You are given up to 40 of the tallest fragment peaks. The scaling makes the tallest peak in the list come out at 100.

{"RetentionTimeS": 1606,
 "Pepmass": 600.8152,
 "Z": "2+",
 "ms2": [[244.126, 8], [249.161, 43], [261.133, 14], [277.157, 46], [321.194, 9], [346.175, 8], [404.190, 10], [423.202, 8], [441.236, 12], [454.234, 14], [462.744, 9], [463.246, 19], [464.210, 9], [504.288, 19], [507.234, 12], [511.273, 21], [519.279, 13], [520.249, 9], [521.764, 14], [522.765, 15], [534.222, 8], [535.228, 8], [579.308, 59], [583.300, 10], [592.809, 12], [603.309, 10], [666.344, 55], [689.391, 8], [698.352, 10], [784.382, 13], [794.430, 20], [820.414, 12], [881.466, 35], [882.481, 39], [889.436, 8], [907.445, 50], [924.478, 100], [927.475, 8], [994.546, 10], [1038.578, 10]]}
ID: YISK[+43.0058]YELNK (moderate, 75%)
Observed mass: 1199.616 Da
Annotation:
- y7, 924.478
- y5, 666.344
- y7-NH3, 907.445
- b2, 277.157
- a2, 249.161
- y7-NH3++, 454.234
- y8++, 519.279
- y6-NH3, 820.414
- b5, 698.352
- y7++, 462.744
- y2-NH3, 244.126
- b3-H2O, 346.175

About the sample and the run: Proteolytic enzyme: trypsin. Instrument of acquisition: maXis.